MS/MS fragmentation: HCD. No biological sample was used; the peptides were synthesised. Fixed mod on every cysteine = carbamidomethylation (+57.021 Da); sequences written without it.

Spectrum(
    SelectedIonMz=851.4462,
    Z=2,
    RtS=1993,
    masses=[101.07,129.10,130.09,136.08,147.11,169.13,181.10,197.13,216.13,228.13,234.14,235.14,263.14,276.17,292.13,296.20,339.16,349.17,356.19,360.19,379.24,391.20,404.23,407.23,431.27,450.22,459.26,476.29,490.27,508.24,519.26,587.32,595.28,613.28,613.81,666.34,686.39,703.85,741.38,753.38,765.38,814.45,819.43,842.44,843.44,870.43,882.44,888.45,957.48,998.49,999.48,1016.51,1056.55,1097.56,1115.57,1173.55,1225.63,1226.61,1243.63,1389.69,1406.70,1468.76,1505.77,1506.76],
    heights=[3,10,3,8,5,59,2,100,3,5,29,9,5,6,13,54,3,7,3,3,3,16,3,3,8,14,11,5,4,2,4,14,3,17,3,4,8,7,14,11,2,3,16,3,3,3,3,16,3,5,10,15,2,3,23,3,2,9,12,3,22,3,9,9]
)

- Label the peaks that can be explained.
  101.07 imm(Q) | 129.10 y1-H2O | 130.09 y1-NH3 | 136.08 imm(Y) | 147.11 y1 | 169.13 a2 | 197.13 b2 | 216.13 y2-H2O | 228.13 internal-QV | 234.14 y2 | 235.14 internal-VY-CO | 263.14 internal-VY | 276.17 internal-FK | 292.13 internal-YQ | 296.20 b3 | 349.17 y3 | 356.19 internal-QVQ | 391.20 internal-VYQ | 404.23 internal-QFK | 431.27 a4 | 450.22 y4 | 459.26 b4 | 490.27 internal-VVYQ | 508.24 internal-KYTD | 519.26 internal-YQVQ | 587.32 b5 | 595.28 y5-H2O | 613.28 y5 | 613.81 y10-NH3 2+ | 686.39 b6 | 703.85 y11 2+ | 741.38 y6 | 753.38 y12 2+ | 814.45 b7 | 842.44 prec-H2O 2+ | 870.43 y7-H2O | 888.45 y7 | 998.49 y8-H2O | 999.48 y8-NH3 | 1016.51 y8 | 1097.56 y9-H2O | 1115.57 y9 | 1225.63 y10-H2O | 1226.61 y10-NH3 | 1243.63 y10 | 1406.70 y11 | 1468.76 b12 | 1505.77 y12 | 1506.76 y12 M+1

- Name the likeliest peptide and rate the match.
  PVVYQVQFKYTDSK
Confidence: 99%

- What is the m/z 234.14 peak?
  m/z 234.14, ion y2, the last 2 residues (SK), charge 1+.

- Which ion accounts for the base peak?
  Peak at m/z 197.13, assigned b2: the first 2 residues (PV), charge 1+.

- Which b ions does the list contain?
  b2, b3, b4, b5, b6, b7 and b12.